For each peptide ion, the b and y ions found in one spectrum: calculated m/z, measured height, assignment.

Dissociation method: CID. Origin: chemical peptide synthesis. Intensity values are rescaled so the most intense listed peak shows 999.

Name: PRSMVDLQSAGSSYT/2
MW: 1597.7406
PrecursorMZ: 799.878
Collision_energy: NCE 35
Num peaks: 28
254.161 30 b2
283.129 70 y2
341.193 20 b3
370.161 20 y3
457.193 30 y4
464.239 20 b8^2+
472.234 100 b4
507.755 40 b9^2+
514.214 120 y5
543.274 100 b10^2+
571.302 460 b5
585.251 130 y6
615.301 100 b12^2+
658.817 150 b13^2+
672.284 350 y7
686.329 849 b6
740.348 519 b14^2+
751.351 70 y14^2+
913.426 230 y9
927.472 999 b8
1014.504 290 b9
1028.453 50 y10
1085.541 849 b10
1127.521 30 y11
1142.562 230 b11
1229.594 220 b12
1316.626 170 b13
1345.594 40 y13

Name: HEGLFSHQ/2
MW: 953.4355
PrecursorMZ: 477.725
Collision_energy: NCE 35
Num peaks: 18
147.076 164 y1
219.111 27 b4^2+
267.109 616 b2
284.135 178 y2
324.130 41 b3
336.161 14 b6^2+
344.674 14 y6^2+
371.167 164 y3
404.690 616 b7^2+
409.196 55 y7^2+
437.214 192 b4
518.236 192 y4
584.283 178 b5
631.320 55 y5
671.315 329 b6
688.341 999 y6
808.374 520 b7
817.384 356 y7

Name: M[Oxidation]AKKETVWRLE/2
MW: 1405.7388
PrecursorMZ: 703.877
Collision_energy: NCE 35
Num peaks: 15
347.175 40 b3
417.246 160 y3
475.270 80 b4
530.793 160 y8^2+
573.808 280 b9^2+
594.840 519 y9^2+
603.325 400 y4
604.312 160 b5
630.350 519 b10^2+
803.441 599 y6
804.428 280 b7
932.484 999 y7
990.508 40 b8
1060.579 839 y8
1188.674 80 y9

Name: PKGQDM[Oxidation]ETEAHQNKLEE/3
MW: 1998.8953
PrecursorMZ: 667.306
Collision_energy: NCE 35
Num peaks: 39
226.155 80 b2
259.645 10 y4^2+
277.103 20 y2
283.176 10 b3
316.666 40 y5^2+
337.152 20 b6^2+
390.187 30 y3
411.235 40 b4
449.225 110 y7^2+
452.197 20 b8^2+
484.743 130 y8^2+
516.719 40 b9^2+
518.282 50 y4
526.262 160 b5
549.265 30 y9^2+
552.237 10 b10^2+
599.789 160 y10^2+
620.767 200 b11^2+
632.325 220 y5
673.297 10 b6
684.796 50 b12^2+
737.828 270 y12^2+
741.818 110 b13^2+
760.384 110 y6
795.341 80 y13^2+
802.340 60 b7
805.865 250 b14^2+
859.370 70 y14^2+
862.407 320 b15^2+
887.881 999 y15^2+
897.442 90 y7
926.928 340 b16^2+
951.929 50 y16^2+
968.480 90 y8
1032.430 100 b9
1097.522 20 y9
1103.467 50 b10
1198.570 10 y10
1240.526 10 b11

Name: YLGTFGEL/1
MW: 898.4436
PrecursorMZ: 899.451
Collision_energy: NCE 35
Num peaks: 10
277.155 22 b2
334.176 155 b3
435.224 155 b4
465.234 266 y4
566.282 133 y5
582.292 289 b5
623.304 466 y6
639.314 133 b6
736.388 67 y7
768.356 999 b7